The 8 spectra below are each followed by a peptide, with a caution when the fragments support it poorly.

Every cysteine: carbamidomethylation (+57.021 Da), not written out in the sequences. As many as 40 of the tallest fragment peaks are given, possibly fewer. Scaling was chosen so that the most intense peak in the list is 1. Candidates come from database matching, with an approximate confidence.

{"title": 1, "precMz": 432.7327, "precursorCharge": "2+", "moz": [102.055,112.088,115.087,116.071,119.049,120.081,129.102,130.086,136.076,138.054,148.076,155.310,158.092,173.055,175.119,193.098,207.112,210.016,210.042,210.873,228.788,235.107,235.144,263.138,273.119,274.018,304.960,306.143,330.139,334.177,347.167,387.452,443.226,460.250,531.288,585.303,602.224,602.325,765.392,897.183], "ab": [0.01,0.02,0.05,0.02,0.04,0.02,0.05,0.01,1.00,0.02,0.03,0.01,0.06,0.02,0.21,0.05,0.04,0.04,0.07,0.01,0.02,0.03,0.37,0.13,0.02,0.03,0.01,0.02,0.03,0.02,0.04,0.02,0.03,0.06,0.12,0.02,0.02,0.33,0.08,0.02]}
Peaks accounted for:
imm. Y: 136.08
a2: 235.14
y6: 602.33
y1: 175.12
b2: 263.14
y5: 531.29
y7: 765.39
y4: 460.25
y1-NH3: 158.09
YA-CO internal: 207.11
y3: 347.17
YA internal: 235.11
y3-NH3: 330.14
y4-NH3: 443.23
y2-NH3: 273.12
YAA internal: 306.14
b3: 334.18
imm. R-NH3: 112.09
y6-NH3: 585.30
GD internal: 173.06
Sequence: VYAALGDR - almost certain, 99%

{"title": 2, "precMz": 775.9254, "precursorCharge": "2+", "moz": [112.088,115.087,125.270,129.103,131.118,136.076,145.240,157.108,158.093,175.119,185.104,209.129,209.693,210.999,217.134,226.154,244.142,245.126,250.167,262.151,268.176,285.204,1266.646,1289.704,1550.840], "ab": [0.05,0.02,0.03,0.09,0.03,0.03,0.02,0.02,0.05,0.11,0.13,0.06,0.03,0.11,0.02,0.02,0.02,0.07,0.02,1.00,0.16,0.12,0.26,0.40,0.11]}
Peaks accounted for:
y2: 262.15
b11: 1289.70
y11: 1266.65
b2-NH3: 268.18
b2: 285.20
precursor: 1550.84
y1: 175.12
y2-NH3: 245.13
y1-NH3: 158.09
imm. R-NH3: 112.09
y2-H2O: 244.14
y1-H2O: 157.11
Sequence: KRPFFNIVATDSR - highly likely, 90%

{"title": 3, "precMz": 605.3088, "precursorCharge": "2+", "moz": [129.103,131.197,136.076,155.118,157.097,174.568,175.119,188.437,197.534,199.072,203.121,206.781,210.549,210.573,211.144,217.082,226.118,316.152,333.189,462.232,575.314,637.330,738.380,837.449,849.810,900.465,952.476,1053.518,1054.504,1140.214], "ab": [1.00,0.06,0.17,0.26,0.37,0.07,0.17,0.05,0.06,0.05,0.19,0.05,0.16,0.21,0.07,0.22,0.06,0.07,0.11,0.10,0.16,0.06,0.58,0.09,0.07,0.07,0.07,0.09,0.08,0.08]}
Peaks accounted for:
a2: 129.10
y6: 738.38
b2: 157.10
TD internal: 217.08
imm. Y: 136.08
y1: 175.12
y5: 575.31
y3: 333.19
y4: 462.23
y7: 837.45
y9: 1053.52
y8: 952.48
VTD internal: 316.15
TD-H2O internal: 199.07
Sequence: GVTDVYIESAR - almost certain, 99%

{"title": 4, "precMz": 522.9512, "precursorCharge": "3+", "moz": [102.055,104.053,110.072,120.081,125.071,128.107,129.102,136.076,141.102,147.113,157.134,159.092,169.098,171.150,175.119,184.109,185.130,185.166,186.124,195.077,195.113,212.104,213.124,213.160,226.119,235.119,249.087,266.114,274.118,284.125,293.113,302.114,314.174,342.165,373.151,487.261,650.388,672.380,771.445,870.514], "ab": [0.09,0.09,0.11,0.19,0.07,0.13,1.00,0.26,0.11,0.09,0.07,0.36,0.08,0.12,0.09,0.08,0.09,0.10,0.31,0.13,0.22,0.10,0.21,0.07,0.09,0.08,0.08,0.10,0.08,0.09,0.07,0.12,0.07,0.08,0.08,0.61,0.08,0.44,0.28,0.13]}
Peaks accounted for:
y4: 487.26
y6: 672.38
imm. W: 159.09
y7: 771.45
y8: 870.51
b2-NH3: 195.08
b2: 212.10
b3-NH3: 266.11
y1: 175.12
PAD internal: 284.13
ADW internal: 373.15
a2: 184.11
Sequence: NPADWIVVGKPQSR - highly likely, 90%

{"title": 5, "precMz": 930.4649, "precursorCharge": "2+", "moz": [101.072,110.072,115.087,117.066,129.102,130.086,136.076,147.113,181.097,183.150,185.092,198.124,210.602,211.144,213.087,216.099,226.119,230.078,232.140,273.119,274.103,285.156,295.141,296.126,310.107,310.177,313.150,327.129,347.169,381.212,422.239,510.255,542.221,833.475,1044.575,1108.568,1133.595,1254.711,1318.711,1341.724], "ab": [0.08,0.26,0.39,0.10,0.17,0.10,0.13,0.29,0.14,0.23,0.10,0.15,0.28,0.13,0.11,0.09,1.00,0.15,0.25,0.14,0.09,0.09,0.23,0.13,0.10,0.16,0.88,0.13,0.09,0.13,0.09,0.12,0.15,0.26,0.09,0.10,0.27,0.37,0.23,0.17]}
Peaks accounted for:
PQS internal: 313.15
y12-CH4SO: 1254.71
y1: 147.11
y7: 833.48
PQS-H2O internal: 295.14
y12: 1318.71
y1-H2O: 129.10
y2: 310.18
b5: 542.22
b2: 230.08
y3: 381.21
b3: 327.13
imm. Y: 136.08
y4: 510.26
b3-NH3: 310.11
y1-NH3: 130.09
y10: 1108.57
y10-CH4SO: 1044.58
imm. Q: 101.07
Sequence: NDPQSPIAGM[Oxidation]PILEAYK - almost certain, 99%

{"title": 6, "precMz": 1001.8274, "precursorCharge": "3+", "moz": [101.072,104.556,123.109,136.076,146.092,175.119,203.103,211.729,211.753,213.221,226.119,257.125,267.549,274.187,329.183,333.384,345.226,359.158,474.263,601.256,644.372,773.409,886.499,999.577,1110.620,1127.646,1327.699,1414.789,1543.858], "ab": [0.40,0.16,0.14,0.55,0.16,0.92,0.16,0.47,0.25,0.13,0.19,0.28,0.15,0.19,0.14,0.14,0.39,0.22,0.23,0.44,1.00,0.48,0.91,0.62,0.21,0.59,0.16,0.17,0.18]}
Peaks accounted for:
y6: 644.37
y1: 175.12
y8: 886.50
y9: 999.58
y10: 1127.65
imm. Y: 136.08
y7: 773.41
b5: 601.26
imm. Q: 101.07
y3: 345.23
QQ internal: 257.13
y4: 474.26
b3: 359.16
y10-NH3: 1110.62
y2: 274.19
PQ internal: 226.12
y13: 1414.79
a2: 203.10
SIQ internal: 329.18
Sequence: TEQQNPQQENTYGASSIQILEGLEAVR - highly likely, 90%

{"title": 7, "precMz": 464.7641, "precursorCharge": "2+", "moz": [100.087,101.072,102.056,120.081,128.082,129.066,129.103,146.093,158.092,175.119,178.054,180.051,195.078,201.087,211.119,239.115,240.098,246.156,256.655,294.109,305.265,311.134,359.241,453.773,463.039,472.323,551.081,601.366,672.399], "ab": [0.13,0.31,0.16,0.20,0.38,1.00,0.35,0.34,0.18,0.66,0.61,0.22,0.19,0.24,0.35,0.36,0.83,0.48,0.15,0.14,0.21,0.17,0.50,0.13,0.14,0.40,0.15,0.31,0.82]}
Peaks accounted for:
b2-NH3: 240.10
y6: 672.40
y1: 175.12
y3: 359.24
y2: 246.16
y4: 472.32
b2-H2O: 239.12
y5: 601.37
a1: 101.07
AE internal: 201.09
y1-NH3: 158.09
b3-NH3: 311.13
imm. E: 102.06
Sequence: QQAELLAR - almost certain, 99%

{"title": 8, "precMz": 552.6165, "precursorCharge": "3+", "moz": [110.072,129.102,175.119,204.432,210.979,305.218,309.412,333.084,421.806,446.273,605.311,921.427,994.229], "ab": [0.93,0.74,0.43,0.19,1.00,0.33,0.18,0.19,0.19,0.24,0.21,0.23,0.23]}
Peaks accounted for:
imm. H: 110.07
y1: 175.12
y4: 446.27
y9: 921.43
b5-NH3: 605.31
Sequence: KELNHLSDSADSAIR - about even, 60%

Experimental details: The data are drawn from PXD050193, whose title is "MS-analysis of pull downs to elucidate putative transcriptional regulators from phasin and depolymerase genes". Sample: Cupriavidus necator H16. Promoter pull-down assays with crude protein extracts of a Ralstonia eutropha (Cupriavidus necator) H16-derived PHA copolymer-producing strain were used to find putative transcriptional regulators of the phasin gene phaP1 and the depolymerase genes phaZ3 and phaZ5. Extracts came from the growth phase (24 h, basal PHA) and the PHA-accumulation phase (72 h) on canola oil. Protease for the digest: trypsin. The instrument in this experiment was Q Exactive HF. Where isotope peaks gave a fragment's charge, it was converted to its singly charged m/z.